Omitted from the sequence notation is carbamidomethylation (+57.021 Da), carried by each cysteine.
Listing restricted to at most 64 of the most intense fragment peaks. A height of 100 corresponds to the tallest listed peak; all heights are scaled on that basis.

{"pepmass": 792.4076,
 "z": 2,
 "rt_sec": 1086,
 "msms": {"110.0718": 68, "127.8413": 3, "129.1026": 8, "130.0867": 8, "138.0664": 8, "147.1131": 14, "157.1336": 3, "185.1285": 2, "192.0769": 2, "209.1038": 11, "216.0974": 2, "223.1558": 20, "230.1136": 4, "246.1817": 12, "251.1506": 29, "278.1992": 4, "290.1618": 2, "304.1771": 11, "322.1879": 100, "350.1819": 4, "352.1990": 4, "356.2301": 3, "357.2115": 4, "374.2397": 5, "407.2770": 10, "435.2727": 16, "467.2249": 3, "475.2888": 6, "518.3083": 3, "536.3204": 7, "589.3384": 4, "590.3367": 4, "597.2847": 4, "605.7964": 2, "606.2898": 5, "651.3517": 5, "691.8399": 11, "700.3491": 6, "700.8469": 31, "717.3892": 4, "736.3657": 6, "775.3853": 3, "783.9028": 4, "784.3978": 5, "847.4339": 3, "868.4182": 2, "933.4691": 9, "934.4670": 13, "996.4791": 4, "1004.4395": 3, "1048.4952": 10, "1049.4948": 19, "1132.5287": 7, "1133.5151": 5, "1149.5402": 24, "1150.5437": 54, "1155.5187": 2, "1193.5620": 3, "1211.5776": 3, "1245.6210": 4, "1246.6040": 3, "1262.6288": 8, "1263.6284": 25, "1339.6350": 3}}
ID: LAHLTN(deam)SEQNTQVK 99%
Elemental formula: C66H110N20O25
Calculated mass: 1582.7951 Da
Matched intensity: 68%
Backbone bonds with an ion: 11 of 13
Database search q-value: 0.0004
Source protein: Vitellogenin A (VgA, A0A1L5LBJ0)
Precursor neutral mass: 1582.801 Da
Residues whose order the peaks leave open: L1-A2, S7-E8
Peak labels: 147.1131 is y1, 246.1817 is y2, 374.2397 is y3, 475.2888 is y4, 589.3384 is y5, 717.3892 is y6, 933.4691 is y8, 1048.4952 is y9, 1149.5402 is y10, 1262.6288 is y11, 700.3491 is y12++, 185.1285 is b2, 322.1879 is b3, 435.2727 is b4, 536.3204 is b5, 651.3517 is b6, 605.7964 is b11++, 129.1026 is y1-H2O, 130.0867 is y1-NH3, 356.2301 is y3-H2O, 357.2115 is y3-NH3, 1132.5287 is y10-NH3, 691.8399 is y12-NH3++, 304.1771 is b3-H2O, 518.3083 is b5-H2O, 1193.5620 is b11-NH3, 597.2847 is b11-NH3++, 157.1336 is a2, 407.2770 is a4, 783.9028 is precursor-NH3++, 209.1038 is AH internal, 216.0974 is NT internal, 223.1558 is HL-CO internal, 230.1136 is TQ internal, 251.1506 is HL internal, 352.1990 is HLT internal, 467.2249 is HLTN(deam) internal, 110.0718 is Imm-H, 784.3978 is precursor-NH3++ M+1

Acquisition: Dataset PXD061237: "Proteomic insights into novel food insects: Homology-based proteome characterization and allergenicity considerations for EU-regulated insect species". Dried whole insects milled to powder; heterogeneous phase digestion with trypsin after TCEP reduction and IAA alkylation; nano-HPLC C18 (short 12 min or long 92 min gradient), Q Exactive DDA top 10. Experimental condition: material: dried whole insect powder. enzyme=trypsin. The experiment used Q Exactive HF as its mass spectrometer.